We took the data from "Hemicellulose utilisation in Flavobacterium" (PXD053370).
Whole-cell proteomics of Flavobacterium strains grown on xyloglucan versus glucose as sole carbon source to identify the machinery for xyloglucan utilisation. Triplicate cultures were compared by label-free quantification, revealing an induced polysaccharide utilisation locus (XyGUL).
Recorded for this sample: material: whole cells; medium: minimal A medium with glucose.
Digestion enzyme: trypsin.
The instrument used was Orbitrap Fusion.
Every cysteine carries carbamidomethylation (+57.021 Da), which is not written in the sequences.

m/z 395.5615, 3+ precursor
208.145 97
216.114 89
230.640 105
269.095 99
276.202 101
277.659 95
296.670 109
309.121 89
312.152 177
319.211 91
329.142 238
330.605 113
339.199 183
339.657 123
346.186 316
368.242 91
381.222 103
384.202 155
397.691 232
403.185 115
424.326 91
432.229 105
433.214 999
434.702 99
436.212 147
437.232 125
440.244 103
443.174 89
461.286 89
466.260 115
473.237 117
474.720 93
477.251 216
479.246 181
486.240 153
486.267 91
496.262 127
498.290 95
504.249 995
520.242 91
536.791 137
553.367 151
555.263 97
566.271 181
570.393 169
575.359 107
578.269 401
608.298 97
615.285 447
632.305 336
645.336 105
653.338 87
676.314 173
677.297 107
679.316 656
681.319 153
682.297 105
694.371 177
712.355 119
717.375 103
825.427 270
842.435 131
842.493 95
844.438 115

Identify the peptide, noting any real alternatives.
TLKPIQASGNR
Confidence: 99%

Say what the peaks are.
y(3) (346.186); y(4) (433.214); y(5) (504.249); y(6) (632.305); y(8) (842.435); b(5) (553.367); y(5)-H2O (486.240); y(6)-NH3 (615.285); y(8)-NH3 (825.427); y(9)-NH3++ (477.251); b(9)-NH3++ (440.244); internal-PIQ (339.199)

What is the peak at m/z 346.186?
m/z 346.186 represents y(3), namely the last 3 residues (GNR), charge 1+.

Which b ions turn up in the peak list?
b5.